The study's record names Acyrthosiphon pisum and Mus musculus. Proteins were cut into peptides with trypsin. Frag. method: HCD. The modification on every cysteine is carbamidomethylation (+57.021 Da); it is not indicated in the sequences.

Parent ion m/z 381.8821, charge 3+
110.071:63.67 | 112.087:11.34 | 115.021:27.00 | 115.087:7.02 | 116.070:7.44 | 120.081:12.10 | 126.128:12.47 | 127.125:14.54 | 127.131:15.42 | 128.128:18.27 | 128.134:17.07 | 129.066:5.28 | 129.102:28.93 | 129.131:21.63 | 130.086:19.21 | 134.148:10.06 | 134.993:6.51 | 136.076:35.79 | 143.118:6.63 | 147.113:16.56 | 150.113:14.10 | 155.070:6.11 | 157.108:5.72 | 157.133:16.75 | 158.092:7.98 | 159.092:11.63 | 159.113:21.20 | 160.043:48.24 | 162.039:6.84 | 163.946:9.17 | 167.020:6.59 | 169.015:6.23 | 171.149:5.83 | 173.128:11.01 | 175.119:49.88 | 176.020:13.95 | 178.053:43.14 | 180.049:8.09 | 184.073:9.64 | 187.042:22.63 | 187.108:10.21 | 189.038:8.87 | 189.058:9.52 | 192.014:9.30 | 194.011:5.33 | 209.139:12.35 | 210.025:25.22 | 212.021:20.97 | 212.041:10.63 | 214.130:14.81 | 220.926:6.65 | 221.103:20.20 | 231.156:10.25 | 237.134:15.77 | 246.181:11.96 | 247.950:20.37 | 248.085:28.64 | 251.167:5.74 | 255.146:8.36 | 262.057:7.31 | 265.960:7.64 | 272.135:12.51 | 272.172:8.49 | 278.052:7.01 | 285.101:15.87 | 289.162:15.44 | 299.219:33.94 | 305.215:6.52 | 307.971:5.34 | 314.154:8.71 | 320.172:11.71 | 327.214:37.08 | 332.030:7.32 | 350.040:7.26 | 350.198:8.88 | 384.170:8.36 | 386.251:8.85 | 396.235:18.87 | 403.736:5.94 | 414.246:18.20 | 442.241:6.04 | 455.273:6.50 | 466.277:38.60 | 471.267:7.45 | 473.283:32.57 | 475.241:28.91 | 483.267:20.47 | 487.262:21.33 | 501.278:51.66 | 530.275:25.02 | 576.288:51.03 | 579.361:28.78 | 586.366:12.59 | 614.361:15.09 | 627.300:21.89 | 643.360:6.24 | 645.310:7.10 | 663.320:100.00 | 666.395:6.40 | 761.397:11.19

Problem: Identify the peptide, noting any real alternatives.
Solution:
1. RGISSIM[Oxidation]HVK, 0.99

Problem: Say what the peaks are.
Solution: 110.071 [imm H] | 112.087 [imm R-NH3] | 129.102 [y1-H2O] | 130.086 [y1-NH3] | 147.113 [y1] | 214.130 [b2] | 246.181 [y2] | 299.219 [a3] | 327.214 [b3] | 384.170 [internal M[Oxidation]HV] | 386.251 [a4] | 396.235 [b4-H2O] | 414.246 [b4] | 466.277 [y4-CH4SO] | 473.283 [a5] | 483.267 [b5-H2O] | 501.278 [b5] | 530.275 [y4] | 579.361 [y5-CH4SO] | 586.366 [a6] | 614.361 [b6] | 643.360 [y5] | 666.395 [y6-CH4SO] | 761.397 [b7]